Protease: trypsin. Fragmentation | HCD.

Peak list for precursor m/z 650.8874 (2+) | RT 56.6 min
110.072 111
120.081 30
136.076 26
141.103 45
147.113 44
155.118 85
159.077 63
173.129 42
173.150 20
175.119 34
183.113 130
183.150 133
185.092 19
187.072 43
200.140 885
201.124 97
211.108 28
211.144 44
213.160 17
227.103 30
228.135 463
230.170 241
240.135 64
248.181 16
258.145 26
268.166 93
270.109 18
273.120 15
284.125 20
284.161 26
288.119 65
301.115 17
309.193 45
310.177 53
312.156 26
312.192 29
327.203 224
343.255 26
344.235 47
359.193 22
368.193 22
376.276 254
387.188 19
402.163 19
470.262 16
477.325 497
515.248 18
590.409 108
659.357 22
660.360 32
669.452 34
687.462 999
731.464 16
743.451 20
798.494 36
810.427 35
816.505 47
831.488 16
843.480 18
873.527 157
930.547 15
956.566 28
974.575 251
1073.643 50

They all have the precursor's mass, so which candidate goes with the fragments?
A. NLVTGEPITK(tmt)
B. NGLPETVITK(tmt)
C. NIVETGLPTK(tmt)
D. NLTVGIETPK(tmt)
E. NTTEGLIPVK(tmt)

A

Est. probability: 99%
Ion assignments: internal TG at 159.077; internal VT-CO at 173.129; internal VT-H2O at 183.113; internal PI-CO at 183.150; internal GE at 187.072; a2 at 200.140; internal VT at 201.124; b2-NH3 at 211.108; internal PI at 211.144; internal LV at 213.160; internal EP at 227.103; b2 at 228.135; cleaved tag at 230.170; internal VTG-H2O at 240.135; internal VTG at 258.145; internal TGE-H2O at 270.109; internal GEP at 284.125; internal TGE at 288.119; b3-H2O at 309.193; b3-NH3 at 310.177; internal PIT at 312.192; b3 at 327.203; y1 at 376.276; internal VTGE at 387.188; y2 at 477.325; y3 at 590.409; y4-H2O at 669.452; y4 at 687.462; y5-H2O at 798.494; y5 at 816.505; y6 at 873.527; y7-H2O at 956.566; y7 at 974.575; y8 at 1073.643